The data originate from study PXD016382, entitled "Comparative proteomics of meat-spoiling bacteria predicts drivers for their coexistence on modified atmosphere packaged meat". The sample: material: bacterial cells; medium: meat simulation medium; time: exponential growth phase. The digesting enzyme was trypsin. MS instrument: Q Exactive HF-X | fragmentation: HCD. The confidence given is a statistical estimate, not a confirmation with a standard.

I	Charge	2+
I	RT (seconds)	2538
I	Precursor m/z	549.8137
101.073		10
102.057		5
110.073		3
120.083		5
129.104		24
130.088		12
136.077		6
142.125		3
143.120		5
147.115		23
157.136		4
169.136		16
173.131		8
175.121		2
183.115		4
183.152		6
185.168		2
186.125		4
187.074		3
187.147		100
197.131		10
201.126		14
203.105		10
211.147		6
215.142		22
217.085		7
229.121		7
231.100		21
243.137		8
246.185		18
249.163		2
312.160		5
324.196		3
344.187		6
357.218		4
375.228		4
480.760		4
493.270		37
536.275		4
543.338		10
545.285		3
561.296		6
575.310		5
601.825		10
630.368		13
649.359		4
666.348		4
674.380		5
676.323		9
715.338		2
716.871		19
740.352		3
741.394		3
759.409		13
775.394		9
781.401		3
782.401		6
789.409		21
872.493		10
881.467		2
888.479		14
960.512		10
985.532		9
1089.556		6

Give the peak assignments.
147.115 y1; 246.185 y2; 375.228 y3; 575.310 y5; 674.380 y6; 789.409 y7; 888.479 y8; 985.532 y9; 493.270 y9++; 211.147 b2; 129.104 y1-H2O; 130.088 y1-NH3; 357.218 y3-H2O; 183.152 a2; 312.160 int(PVD); 102.057 imm(E)

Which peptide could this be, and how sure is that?
IPVDVAEEVK
Estimated probability: 0.99
Runners-up: none close

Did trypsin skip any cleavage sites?
No site was missed.

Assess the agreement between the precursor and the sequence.
Theoretical m/z 549.8057; mass error +14.6 ppm.